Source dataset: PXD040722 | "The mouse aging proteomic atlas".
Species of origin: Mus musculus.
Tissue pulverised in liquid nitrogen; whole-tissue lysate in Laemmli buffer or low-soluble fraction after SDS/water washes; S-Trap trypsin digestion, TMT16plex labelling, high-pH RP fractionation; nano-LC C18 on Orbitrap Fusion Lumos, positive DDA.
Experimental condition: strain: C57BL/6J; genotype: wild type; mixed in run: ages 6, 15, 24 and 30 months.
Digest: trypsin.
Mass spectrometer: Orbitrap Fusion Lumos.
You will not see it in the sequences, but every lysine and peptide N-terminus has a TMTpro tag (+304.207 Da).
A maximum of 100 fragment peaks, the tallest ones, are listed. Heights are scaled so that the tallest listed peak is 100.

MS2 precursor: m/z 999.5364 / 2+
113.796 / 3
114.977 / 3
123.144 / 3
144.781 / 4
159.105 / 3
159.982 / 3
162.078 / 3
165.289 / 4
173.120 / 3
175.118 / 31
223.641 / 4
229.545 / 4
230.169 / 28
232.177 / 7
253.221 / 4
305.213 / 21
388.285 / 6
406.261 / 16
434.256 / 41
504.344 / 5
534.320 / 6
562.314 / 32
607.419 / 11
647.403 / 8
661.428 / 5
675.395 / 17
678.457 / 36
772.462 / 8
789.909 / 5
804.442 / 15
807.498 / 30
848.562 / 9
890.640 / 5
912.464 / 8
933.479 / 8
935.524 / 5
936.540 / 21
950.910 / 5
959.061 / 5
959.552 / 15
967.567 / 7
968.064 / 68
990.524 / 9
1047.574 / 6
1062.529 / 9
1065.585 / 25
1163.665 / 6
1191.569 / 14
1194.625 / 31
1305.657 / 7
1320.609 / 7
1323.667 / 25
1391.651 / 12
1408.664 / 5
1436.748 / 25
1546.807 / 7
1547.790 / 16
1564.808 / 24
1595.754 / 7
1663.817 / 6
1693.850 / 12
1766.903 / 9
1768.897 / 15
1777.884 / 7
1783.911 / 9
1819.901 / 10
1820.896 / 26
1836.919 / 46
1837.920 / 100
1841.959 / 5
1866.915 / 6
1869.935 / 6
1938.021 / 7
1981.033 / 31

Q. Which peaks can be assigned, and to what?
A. 175.118 (y1); 305.213 (whole tag); 406.261 (a1); 434.256 (b1); 504.344 (int AK); 534.320 (a2); 562.314 (b2); 607.419 (y2); 647.403 (a3); 661.428 (y3-NH3); 675.395 (b3); 678.457 (y3); 804.442 (b4); 807.498 (y4); 933.479 (b5); 936.540 (y5); 990.524 (parent-H2O++); 1047.574 (y6-H2O); 1062.529 (b6); 1065.585 (y6); 1191.569 (b7); 1194.625 (y7); 1305.657 (y8-H2O); 1320.609 (b8); 1323.667 (y8); 1391.651 (b9); 1436.748 (y9); 1546.807 (y10-H2O); 1547.790 (y10-NH3); 1564.808 (y10)

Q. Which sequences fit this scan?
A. EQLEEEEEAKR (firm, 99%)

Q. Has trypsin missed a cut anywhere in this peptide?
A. 1 in total, after K10.

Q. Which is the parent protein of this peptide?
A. Myosin-9 (Myh9, Q8VDD5), residues 1343 to 1353.